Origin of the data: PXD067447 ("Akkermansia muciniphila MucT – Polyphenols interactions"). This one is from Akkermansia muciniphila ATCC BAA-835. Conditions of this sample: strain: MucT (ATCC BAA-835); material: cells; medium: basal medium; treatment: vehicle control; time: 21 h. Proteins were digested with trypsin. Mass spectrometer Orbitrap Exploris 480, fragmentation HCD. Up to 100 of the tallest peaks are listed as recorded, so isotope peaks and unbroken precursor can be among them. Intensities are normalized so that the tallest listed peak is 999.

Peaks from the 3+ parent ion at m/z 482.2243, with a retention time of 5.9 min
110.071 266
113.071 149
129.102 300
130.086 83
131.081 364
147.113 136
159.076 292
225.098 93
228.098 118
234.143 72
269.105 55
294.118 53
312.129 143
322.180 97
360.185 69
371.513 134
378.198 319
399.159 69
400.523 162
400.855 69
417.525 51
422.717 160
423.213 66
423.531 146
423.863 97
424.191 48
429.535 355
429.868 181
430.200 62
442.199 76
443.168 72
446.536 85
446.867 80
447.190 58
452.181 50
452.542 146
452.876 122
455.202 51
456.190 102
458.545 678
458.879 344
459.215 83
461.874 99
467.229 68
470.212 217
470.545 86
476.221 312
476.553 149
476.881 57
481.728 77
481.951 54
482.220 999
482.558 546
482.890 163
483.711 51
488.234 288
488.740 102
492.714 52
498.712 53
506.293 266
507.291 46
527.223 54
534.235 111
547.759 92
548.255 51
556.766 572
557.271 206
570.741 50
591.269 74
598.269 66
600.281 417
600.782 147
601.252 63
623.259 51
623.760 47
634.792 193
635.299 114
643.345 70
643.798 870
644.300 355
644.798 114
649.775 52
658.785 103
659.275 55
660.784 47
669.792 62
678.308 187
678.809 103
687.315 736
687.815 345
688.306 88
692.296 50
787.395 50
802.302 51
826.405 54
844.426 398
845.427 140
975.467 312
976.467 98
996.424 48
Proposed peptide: ASSSHMGGSHKGSSK, almost certain, 99%
PTMs: none
Elemental formula: C56H93N21O22S
Monoisotopic mass: 1443.6525 Da
Mass error: -1.0 ppm
Share of listed intensity explained: 81%
Cleavages seen: 12 of 14
Neutral mass: 1443.651 Da
Specificity: one end was not made by the enzyme
Residues the ladder does not order: G8-S9, G12-S13
Ion assignments: 147.113 -> y1+, 234.143 -> y2+, 378.198 -> y4+, 506.293 -> y5+, 643.345 -> y6+, 322.180 -> y6++, 787.395 -> y8+, 844.426 -> y9+, 422.717 -> y9++, 975.467 -> y10+, 488.234 -> y10++, 556.766 -> y11++, 600.281 -> y12++, 400.523 -> y12+++, 643.798 -> y13++, 429.535 -> y13+++, 687.315 -> y14++, 458.545 -> y14+++, 159.076 -> b2+, 802.302 -> b9+, 534.235 -> b11++, 649.775 -> b14++, 129.102 -> y1-H2O+, 130.086 -> y1-NH3+, 360.185 -> y4-H2O+, 826.405 -> y9-H2O+, 547.759 -> y11-H2O++, 591.269 -> y12-H2O++, 634.792 -> y13-H2O++, 678.308 -> y14-H2O++, 228.098 -> b3-H2O+, 131.081 -> a2+, 476.221 -> precursor-H2O+++, 482.220 -> precursor+++, 225.098 -> SH internal, 269.105 -> HM internal, 294.118 -> SSH-H2O internal, 312.129 -> SSH internal, 399.159 -> SSSH internal, 443.168 -> SSHM internal, 110.071 -> imm(H), 400.855 -> y12+++ M+1, 429.868 -> y13+++ M+1, 430.200 -> y13+++ M+2, 458.879 -> y14+++ M+1, 459.215 -> y14+++ M+2, 476.553 -> precursor-H2O+++ M+1, 482.558 -> precursor+++ M+1, 482.890 -> precursor+++ M+2, 488.740 -> y10++ M+1, 557.271 -> y11++ M+1, 600.782 -> y12++ M+1, 635.299 -> y13-H2O++ M+1, 644.300 -> y13++ M+1, 644.798 -> y13++ M+2, 678.809 -> y14-H2O++ M+1, 687.815 -> y14++ M+1, 845.427 -> y9+ M+1, 976.467 -> y10+ M+1